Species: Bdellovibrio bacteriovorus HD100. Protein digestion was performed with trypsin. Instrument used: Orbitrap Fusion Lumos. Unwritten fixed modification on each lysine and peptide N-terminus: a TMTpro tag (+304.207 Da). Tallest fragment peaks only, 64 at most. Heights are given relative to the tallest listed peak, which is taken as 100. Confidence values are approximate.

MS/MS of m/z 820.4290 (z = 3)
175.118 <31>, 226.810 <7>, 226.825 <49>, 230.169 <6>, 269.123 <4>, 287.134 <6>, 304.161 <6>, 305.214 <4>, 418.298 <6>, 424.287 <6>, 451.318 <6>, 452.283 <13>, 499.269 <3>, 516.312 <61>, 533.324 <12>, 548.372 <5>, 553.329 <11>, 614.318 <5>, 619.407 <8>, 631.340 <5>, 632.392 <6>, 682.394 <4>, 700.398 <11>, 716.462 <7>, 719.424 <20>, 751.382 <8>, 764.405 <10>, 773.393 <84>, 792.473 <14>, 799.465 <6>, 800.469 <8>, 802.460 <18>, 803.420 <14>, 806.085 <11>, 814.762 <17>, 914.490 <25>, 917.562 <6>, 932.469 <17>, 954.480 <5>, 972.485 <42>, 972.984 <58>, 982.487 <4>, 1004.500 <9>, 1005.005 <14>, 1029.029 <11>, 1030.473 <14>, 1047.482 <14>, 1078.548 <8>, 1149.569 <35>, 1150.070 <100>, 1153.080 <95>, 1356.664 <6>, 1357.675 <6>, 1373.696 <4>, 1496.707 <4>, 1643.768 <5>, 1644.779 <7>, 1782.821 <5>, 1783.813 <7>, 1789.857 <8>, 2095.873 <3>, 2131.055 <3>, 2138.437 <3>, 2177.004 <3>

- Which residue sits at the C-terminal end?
  Arginine [R].

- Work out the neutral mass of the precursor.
  Evaluating 3 × (m/z − 1.00728) gives 2458.265 Da.

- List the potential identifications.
  FTFVDTAGLRDEATDLVER
Certainty: almost certain

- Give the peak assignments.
  y1 +R 175.118
y2 +E 304.161
y4 +LV 516.312
y5 +D 631.340
y7 +AT 803.420
y8 +E 932.469
y9 +D 1047.482
y12 +GLR 1373.696
y14++ +TA 773.393
y18++ 1004.500
b1 +F 452.283
b2 +T 553.329
b3 +F 700.398
b4 +V 799.465
b5 +D 914.490
b11++ 764.405
b15++ 972.485
b16++ +L 1029.029
b17++ +V 1078.548
y2-NH3 287.134
y5-NH3 614.318
y9-NH3 1030.473
y12-NH3 1356.664
y15-NH3 1643.768
b3-H2O 682.394
a1 424.287
intact tag 305.214
b15++ iso1 972.984
y18++ iso1 1005.005
y12-NH3 iso1 1357.675
y15-NH3 iso1 1644.779

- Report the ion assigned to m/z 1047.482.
  m/z 1047.482 is labelled y9, which refers to the last 9 residues (DEATDLVER), charge 1+.

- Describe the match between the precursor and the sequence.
  Computed m/z 820.4294, giving -0.5 ppm error.